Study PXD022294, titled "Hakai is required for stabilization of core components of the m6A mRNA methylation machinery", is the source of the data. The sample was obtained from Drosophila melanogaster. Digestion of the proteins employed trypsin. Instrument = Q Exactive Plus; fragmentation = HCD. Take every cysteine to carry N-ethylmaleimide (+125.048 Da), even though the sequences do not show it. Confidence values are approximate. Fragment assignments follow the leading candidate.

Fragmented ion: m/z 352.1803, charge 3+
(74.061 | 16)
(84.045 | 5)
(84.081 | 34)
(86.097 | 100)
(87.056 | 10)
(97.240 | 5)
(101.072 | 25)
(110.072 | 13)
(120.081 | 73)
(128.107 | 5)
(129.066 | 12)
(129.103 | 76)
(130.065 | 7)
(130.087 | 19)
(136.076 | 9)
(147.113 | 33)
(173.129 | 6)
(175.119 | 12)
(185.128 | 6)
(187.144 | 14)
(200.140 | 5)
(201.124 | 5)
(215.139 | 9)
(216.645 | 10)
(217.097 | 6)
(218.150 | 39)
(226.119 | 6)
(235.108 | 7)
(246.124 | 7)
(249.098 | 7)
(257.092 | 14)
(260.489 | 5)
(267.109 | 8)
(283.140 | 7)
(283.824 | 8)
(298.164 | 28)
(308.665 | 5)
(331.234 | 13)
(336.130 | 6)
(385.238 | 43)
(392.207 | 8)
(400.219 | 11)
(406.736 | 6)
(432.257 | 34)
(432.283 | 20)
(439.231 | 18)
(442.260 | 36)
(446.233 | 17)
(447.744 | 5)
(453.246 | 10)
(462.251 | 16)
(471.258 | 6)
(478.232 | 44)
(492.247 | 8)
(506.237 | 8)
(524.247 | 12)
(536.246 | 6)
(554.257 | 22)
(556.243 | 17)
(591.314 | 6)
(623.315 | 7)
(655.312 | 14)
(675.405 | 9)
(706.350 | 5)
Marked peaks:
mz,ion
147.113,y1 +K
74.061,y1++
556.243,y4 +FM(ox)D
655.312,y5 +V
392.207,y6++ +K
478.232,y8++ +GD
400.219,b4
130.087,y1-NH3
492.247,y4-CH4SO
591.314,y5-CH4SO
446.233,y8-CH4SO++
129.103,a2
84.081,Imm-K-NH3
120.081,Imm-F
Peptide matches: {"VGDKVFM(ox)DK": "99%"}
PTMs: oxidation on M7
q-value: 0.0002
Species: Drosophila melanogaster
Measured neutral mass: 1053.519 Da
Order taken from the database: G2-D3, F6-D8
Likely interfering peptide: LEHSGVTIAK (3+), giving y2 218.150, y3 331.234, y4 432.283, b5 524.247, b6 623.315, y7 675.405